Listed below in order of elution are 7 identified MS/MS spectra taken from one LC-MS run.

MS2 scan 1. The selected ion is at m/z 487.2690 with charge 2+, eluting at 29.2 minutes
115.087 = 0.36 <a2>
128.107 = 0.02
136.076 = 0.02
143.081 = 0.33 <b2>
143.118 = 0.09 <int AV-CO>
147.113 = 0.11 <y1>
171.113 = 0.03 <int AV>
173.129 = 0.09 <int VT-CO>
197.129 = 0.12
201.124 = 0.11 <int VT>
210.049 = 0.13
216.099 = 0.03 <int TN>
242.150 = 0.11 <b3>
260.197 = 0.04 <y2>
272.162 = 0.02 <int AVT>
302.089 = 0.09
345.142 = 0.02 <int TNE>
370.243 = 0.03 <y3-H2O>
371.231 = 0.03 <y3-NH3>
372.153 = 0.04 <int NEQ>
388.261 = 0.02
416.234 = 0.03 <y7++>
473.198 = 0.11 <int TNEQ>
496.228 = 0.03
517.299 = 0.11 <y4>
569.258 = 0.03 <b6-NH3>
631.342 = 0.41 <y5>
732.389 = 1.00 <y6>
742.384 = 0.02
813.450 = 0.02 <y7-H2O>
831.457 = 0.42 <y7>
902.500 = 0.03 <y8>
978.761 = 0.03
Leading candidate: AAVTNEQIK (very high, 99%)
Monoisotopic mass: 972.5240 Da | Bond coverage: 7 of 8 | Neutral mass: 972.523 Da | Residues whose order the peaks leave open: E6-Q7

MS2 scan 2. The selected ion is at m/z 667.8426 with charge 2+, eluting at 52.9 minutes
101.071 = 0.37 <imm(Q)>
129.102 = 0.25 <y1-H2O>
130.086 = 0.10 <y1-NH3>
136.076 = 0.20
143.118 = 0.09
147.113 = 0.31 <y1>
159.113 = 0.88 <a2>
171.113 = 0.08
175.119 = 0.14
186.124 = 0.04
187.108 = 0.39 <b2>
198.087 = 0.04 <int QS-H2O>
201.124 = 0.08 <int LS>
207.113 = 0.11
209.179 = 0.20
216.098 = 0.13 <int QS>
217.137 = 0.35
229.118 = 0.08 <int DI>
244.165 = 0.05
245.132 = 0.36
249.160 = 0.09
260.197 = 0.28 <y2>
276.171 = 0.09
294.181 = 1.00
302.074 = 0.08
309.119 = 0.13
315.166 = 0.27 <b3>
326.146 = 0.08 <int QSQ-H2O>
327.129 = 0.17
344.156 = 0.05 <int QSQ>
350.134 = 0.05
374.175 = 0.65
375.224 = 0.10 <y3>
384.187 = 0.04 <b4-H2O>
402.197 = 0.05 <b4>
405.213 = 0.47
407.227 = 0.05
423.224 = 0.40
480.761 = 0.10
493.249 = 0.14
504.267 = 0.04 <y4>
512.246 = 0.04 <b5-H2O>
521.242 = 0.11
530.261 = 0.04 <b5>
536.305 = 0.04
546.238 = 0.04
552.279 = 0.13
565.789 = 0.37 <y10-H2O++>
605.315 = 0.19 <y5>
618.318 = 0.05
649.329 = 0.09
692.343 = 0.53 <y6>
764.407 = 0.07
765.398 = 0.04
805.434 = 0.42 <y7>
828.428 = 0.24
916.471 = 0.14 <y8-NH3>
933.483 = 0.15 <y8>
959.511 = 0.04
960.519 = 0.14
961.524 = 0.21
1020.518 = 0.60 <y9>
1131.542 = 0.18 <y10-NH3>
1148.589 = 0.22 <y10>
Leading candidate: SVQSQLSTEDIK (very high, 99%)
Monoisotopic mass: 1333.6725 Da | Bond coverage: 10 of 11 | Neutral mass: 1333.671 Da | Residues whose order the peaks leave open: S1-V2

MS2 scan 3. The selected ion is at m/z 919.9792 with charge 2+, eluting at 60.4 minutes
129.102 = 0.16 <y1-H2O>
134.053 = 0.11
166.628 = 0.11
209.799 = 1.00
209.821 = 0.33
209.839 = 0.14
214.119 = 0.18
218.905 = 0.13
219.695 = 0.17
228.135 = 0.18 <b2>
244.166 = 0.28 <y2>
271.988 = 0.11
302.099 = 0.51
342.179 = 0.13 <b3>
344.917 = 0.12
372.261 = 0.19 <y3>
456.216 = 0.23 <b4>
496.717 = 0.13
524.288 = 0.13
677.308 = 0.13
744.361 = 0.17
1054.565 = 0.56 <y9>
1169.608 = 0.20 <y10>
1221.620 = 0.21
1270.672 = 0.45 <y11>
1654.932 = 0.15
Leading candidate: LNNNLTDPVEEEVKPK (very high, 99%)
Monoisotopic mass: 1837.9422 Da | Bond coverage: 8 of 15 | Neutral mass: 1837.944 Da | Residues whose order the peaks leave open: L1-N2, P8-V13, P15-K16

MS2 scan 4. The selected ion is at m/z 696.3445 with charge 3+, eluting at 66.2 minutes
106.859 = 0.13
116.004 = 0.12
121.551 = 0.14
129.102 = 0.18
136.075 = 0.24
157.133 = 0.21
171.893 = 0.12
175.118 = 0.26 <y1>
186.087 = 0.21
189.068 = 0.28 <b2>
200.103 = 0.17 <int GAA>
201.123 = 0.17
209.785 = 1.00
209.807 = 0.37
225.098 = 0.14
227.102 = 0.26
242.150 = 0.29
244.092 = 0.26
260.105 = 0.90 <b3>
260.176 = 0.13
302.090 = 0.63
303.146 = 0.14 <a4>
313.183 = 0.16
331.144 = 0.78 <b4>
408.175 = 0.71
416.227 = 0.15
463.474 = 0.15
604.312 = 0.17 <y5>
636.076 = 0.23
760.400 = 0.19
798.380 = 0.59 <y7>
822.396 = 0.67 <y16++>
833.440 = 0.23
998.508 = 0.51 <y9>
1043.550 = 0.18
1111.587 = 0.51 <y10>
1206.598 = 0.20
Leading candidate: MGAAISSSDGVITVGHSDNLR (high, 90%)
Monoisotopic mass: 2086.0113 Da | Bond coverage: 9 of 20 | Neutral mass: 2086.012 Da | Residues whose order the peaks leave open: M1-G2, S6-V11, T13-V14, G15-H16, S17-L20

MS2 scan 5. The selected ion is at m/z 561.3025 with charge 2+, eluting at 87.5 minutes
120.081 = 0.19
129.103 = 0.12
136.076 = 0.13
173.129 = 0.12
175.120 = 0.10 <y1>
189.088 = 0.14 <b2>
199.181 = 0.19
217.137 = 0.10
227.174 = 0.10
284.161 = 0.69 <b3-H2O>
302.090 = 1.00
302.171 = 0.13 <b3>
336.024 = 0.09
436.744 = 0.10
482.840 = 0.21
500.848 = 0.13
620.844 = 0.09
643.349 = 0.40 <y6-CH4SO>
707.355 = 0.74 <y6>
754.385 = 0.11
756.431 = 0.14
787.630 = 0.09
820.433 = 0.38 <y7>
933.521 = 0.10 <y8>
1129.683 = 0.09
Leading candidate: STLLSIM[Oxidation]ANR (high, 90%)
Monoisotopic mass: 1120.5910 Da | Bond coverage: 4 of 9 | Neutral mass: 1120.590 Da | Residues whose order the peaks leave open: S1-T2, S5-N9

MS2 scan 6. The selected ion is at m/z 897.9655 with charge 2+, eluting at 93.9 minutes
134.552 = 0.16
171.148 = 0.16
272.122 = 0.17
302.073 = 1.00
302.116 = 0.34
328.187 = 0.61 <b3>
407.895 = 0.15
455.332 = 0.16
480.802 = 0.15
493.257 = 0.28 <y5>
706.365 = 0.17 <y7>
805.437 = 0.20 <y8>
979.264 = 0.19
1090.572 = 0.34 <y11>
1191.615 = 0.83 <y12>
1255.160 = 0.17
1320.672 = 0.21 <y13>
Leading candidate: VDIFETGDIVNVTGTSK (high, 90%)
Monoisotopic mass: 1793.9047 Da | Bond coverage: 7 of 16 | Neutral mass: 1793.916 Da | Residues whose order the peaks leave open: V1-I3, G7-I9, N11-V12, T13-K17

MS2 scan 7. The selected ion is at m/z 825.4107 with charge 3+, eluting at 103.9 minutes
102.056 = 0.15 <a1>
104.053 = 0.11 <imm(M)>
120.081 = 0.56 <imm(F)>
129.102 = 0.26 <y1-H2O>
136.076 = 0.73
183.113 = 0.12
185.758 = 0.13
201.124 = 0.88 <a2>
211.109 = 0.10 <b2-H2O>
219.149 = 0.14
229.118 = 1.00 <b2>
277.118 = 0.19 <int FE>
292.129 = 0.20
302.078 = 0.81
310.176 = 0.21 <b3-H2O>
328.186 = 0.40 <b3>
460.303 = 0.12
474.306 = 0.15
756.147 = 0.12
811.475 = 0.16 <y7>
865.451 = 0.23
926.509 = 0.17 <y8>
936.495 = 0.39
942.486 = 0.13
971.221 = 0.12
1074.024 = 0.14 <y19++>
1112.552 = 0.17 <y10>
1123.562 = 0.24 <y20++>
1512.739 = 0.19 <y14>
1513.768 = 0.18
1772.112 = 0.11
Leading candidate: EVVFEETKPAMTGEDFGFLLSK (high, 90%)
Monoisotopic mass: 2473.2087 Da | Bond coverage: 6 of 21 | Neutral mass: 2473.210 Da | Residues whose order the peaks leave open: E1-V2, F4-K8, P9-T12, G13-E14, F16-K22

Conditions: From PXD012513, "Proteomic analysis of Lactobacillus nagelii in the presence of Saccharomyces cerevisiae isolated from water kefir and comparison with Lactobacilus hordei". Recorded for this sample: organism: Liquorilactobacillus hordei; strain: TMW 1.1822; material: whole culture cells; treatment: none (single culture); time: 10 hour; medium: water kefir medium. Proteins were cut into peptides with trypsin. The peptide ions were fragmented by HCD; the mass spectrometer was Q Exactive HF.